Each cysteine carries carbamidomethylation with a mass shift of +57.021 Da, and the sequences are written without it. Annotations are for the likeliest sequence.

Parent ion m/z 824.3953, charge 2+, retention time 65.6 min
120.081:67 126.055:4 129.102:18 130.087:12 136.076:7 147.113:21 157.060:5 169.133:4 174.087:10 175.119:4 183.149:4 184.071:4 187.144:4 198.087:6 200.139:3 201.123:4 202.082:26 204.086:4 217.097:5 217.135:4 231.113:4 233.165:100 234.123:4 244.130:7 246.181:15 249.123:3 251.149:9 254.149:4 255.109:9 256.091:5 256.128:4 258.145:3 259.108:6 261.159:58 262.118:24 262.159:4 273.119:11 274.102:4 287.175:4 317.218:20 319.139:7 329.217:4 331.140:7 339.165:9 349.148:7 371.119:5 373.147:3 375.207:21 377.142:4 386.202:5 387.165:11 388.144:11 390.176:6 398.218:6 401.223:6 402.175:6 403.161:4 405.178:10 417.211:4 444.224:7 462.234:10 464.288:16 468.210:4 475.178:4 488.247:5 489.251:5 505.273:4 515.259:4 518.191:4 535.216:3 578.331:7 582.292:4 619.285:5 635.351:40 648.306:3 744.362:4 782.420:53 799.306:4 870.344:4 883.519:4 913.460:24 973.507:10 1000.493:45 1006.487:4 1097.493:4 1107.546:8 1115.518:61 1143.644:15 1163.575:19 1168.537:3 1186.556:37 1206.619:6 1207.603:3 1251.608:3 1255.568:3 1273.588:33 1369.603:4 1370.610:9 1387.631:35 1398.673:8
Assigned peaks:
| m/z | ion |
|---|---|
| 147.113 | y1 |
| 246.181 | y2 |
| 317.218 | y3 |
| 464.288 | y4 |
| 578.331 | y5 |
| 635.351 | y6 |
| 782.420 | y7 |
| 913.460 | y8 |
| 1000.493 | y9 |
| 1115.518 | y10 |
| 1186.556 | y11 |
| 1273.588 | y12 |
| 1387.631 | y13 |
| 261.159 | b2 |
| 375.207 | b3 |
| 462.234 | b4 |
| 129.102 | y1-18 |
| 130.087 | y1-17 |
| 1168.537 | y11-18 |
| 1255.568 | y12-18 |
| 1370.610 | y13-17 |
| 444.224 | b4-18 |
| 515.259 | b5-18 |
| 233.165 | a2 |
| 174.087 | internal NS-28 |
| 184.071 | internal NS-18 |
| 202.082 | internal NS |
| 234.123 | internal FN-28 |
| 255.109 | internal NSA-18 |
| 256.091 | internal SAD-18 |
| 262.118 | internal FN |
| 273.119 | internal NSA |
| 274.102 | internal SAD |
| 319.139 | internal FGN |
| 331.140 | internal FNS-18 |
| 349.148 | internal FNS |
| 388.144 | internal NSAD |
| 390.176 | internal GNFA |
| 120.081 | F immonium |
Putative IDs:
1) LFNSADSMFGNFAVK (near certain, 99%)
Mods: none
Theoretical neutral mass: 1646.7763 Da
Bond coverage: 13 of 14
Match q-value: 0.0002
Organism: Psylliodes chrysocephalus
Residues whose order the peaks leave open: L1-F2

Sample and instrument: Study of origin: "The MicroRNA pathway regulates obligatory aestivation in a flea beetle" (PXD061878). Sample: Psylliodes chrysocephalus. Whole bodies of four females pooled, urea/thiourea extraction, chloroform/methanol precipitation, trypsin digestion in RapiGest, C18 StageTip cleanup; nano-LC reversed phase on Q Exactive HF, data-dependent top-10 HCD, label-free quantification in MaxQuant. Sample conditions: material: whole body, adult females (pool of 4). The peptides result from digestion with trypsin. How were the ions fragmented? By HCD.